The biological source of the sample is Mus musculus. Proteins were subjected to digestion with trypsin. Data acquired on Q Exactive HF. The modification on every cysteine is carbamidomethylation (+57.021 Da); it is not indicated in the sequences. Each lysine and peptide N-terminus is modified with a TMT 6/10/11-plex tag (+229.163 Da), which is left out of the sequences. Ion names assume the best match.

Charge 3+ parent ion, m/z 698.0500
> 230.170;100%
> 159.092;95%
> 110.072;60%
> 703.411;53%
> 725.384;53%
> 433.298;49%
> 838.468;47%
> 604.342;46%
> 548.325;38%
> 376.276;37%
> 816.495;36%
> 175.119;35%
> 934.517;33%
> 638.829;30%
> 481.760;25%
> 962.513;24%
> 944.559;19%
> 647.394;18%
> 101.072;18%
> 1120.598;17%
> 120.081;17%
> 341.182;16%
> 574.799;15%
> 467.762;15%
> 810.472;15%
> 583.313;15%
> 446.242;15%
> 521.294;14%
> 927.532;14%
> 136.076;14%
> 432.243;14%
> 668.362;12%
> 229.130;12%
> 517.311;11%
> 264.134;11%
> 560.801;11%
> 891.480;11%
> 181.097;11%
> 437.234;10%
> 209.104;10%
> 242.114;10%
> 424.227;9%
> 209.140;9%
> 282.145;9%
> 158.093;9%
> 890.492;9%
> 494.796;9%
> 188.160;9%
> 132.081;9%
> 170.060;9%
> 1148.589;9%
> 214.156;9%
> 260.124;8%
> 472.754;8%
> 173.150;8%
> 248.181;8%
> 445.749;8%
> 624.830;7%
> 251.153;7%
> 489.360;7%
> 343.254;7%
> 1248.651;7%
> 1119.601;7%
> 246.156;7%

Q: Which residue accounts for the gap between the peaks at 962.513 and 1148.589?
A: The residue mass of tryptophan (W) is 186.079, which matches the gap of 186.076.

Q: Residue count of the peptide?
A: 17 residues.

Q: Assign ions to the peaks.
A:
| m/z | ion |
|---|---|
| 175.119 | y1 +R |
| 246.156 | y2 +A |
| 517.311 | y5 +ATV |
| 604.342 | y6 +S |
| 703.411 | y7 +V |
| 816.495 | y8 +I |
| 944.559 | y9 +Q |
| 251.153 | b2++ +RD |
| 891.480 | b6 |
| 446.242 | b6++ |
| 962.513 | b7 +A |
| 481.760 | b7++ |
| 1148.589 | b8 +W |
| 574.799 | b8++ |
| 638.829 | b9++ +Q |
| 158.093 | y1-NH3 |
| 229.130 | y2-NH3 |
| 927.532 | y9-NH3 |
| 437.234 | b6-H2O++ |
| 472.754 | b7-H2O++ |
| 934.517 | a7 |
| 1120.598 | a8 |
| 242.114 | int SAT-H2O |
| 260.124 | int SAT |
| 101.072 | Imm-Q |
| 159.092 | Imm-W |
| 230.170 | whole tag |

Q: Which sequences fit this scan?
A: {"RDTSTTAWQIVSATVAR": 0.99}

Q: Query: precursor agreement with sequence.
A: A theoretical m/z of 698.0498 puts the error at +0.3 ppm.